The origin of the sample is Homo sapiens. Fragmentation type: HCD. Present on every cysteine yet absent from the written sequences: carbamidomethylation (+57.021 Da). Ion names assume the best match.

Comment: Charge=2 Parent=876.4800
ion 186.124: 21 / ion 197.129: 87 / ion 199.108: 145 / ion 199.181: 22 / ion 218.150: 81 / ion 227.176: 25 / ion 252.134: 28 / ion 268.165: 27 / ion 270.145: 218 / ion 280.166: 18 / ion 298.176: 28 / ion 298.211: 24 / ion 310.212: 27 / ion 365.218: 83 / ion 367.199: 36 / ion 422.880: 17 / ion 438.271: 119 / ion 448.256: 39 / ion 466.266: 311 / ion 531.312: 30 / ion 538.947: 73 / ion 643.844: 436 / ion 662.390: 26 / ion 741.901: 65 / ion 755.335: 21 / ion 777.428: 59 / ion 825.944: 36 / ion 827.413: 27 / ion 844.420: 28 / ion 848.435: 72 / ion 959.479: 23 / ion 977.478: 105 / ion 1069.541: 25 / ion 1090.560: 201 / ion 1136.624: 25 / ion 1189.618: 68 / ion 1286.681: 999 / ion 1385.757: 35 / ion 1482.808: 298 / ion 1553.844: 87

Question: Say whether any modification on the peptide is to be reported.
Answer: No, there is none to report.

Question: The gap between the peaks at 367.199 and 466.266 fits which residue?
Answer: A gap of 99.067 fits valine (V), residue mass 99.068.

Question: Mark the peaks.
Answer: 218.15 -> y2, 531.31 -> y5, 848.44 -> y8, 977.48 -> y9, 1090.56 -> y10, 1189.62 -> y11, 1286.68 -> y12, 643.84 -> y12(2+), 1385.76 -> y13, 1482.81 -> y14, 741.90 -> y14(2+), 1553.84 -> y15, 777.43 -> y15(2+), 825.94 -> y16(2+), 199.11 -> b2, 270.15 -> b3, 367.20 -> b4, 466.27 -> b5, 662.39 -> b7, 959.48 -> y9-18, 252.13 -> b3-18, 448.26 -> b5-18, 438.27 -> a5, 197.13 -> int. PV, 268.17 -> int. APV, 310.21 -> int. PVI, 365.22 -> int. PAPV

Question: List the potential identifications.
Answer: TPAPVPVIESTEAIEAK
Confidence: 0.99
Alternatives: nothing close